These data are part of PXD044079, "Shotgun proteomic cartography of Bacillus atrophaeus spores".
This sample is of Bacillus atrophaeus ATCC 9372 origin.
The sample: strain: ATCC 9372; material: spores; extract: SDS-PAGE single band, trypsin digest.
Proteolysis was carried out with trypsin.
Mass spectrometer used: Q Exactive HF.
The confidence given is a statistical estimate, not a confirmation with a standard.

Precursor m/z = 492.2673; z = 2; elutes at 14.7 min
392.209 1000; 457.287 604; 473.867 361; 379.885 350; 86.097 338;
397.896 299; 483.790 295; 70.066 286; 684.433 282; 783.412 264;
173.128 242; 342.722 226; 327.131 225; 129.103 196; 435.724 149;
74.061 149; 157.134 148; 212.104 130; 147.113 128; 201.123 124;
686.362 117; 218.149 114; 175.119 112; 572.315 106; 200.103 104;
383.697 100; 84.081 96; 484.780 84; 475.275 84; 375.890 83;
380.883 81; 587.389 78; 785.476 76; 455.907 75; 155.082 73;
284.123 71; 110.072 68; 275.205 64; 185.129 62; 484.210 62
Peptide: LSPNDPGKR - 0.99
Modified residues: none; Elemental formula: C41H70N14O14; Precursor mass error: +0.5 ppm; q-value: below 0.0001; Protein: Glycine betaine transporter (BATR1942_12825, A0ABN3ZE49); Position in protein: 298-306; Organism: Bacillus atrophaeus; Measured neutral mass: 982.520 Da; Stretches of unproven order: P6-K8
What each peak is: 70.066 [immonium P] | 84.081 [immonium K-NH3] | 86.097 [immonium L/I] | 155.082 [int PG] | 173.128 [a2+] | 175.119 [y1+] | 201.123 [b2+] | 212.104 [int PN] | 327.131 [int PND] | 383.697 [y7-NH3++] | 392.209 [y7++] | 435.724 [y8++] | 457.287 [y4+] | 572.315 [y5+] | 686.362 [y6+] | 783.412 [y7+]